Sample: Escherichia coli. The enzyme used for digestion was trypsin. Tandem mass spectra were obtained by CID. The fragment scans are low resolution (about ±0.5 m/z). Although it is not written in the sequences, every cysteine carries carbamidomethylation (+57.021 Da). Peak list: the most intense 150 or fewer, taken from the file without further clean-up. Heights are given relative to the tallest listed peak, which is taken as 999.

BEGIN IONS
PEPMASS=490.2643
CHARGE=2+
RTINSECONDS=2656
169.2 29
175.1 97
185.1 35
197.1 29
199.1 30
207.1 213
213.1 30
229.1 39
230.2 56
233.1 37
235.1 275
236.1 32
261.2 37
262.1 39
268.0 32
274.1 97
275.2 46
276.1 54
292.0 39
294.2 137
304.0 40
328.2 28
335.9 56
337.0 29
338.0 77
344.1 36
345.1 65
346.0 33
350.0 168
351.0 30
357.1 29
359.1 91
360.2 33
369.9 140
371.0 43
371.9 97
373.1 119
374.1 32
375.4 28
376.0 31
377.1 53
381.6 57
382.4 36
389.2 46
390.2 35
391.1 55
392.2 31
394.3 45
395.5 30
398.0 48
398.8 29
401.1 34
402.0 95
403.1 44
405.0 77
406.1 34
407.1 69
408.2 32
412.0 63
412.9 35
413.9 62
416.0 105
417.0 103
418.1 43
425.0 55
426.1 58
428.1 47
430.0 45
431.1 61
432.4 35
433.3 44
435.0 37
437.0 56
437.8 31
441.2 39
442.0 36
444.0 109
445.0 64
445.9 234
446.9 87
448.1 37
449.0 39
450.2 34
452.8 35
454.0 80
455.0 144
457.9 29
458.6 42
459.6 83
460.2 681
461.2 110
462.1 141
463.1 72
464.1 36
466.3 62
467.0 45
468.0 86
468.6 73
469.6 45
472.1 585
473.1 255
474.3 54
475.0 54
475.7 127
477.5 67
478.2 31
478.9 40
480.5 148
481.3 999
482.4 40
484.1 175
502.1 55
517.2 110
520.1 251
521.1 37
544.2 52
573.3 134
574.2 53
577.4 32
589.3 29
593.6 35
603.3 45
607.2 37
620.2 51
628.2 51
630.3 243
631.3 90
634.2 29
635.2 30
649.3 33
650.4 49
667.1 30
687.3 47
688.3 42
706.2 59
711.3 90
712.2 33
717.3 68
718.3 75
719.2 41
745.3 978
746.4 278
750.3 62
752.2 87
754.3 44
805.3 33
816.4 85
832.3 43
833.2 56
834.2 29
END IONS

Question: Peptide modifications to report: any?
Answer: No modification to report.

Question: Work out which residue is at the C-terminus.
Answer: Arginine [R].

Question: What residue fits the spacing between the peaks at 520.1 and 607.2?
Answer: The observed gap, 87.1, agrees with the residue mass of serine (S), 87.0.

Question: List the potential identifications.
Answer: YADGISVVR (very high)

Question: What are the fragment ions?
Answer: 481.3 is prec-H2O²⁺, 745.3 is y7, 460.2 is y4, 746.4 is y7 M+1, 235.1 is b2, 520.1 is b5, 630.3 is y6, 207.1 is a2, 350.0 is b3, 573.3 is y5, 373.1 is y3 or y7²⁺, 461.2 is y4 M+1, 175.1 is y1, 274.1 is y2, 631.3 is y6 M+1, 816.4 is y8, 407.1 is b4, 502.1 is b5-H2O, 574.2 is y5 M+1, 521.1 is b5 M+1, 607.2 is b6, 805.3 is b8, 351.0 is b3 M+1